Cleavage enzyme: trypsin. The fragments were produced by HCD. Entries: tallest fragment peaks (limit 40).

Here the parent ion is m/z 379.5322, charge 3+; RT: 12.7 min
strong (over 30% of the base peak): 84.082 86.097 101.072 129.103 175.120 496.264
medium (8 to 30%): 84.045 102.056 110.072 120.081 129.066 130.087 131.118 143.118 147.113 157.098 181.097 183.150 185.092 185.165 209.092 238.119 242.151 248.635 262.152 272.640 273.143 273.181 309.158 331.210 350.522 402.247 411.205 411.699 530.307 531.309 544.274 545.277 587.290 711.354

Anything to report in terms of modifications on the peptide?
No reportable modification.

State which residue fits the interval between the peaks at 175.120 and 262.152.
The spacing of 87.032 matches serine (S), whose residue mass is 87.032.

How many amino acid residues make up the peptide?
10 residues in total.

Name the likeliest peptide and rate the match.
SPLQSQPHSR
Estimated confidence: secure

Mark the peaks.
84.045 is imm(Q-NH3); 86.097 is imm(L/I); 101.072 is imm(Q); 110.072 is imm(H); 157.098 is a2; 175.120 is y1; 185.092 is b2; 248.635 is y4++; 262.152 is y2; 350.522 is y9+++; 411.205 is y7-H2O++; 411.699 is y7-NH3++; 496.264 is y4; 711.354 is y6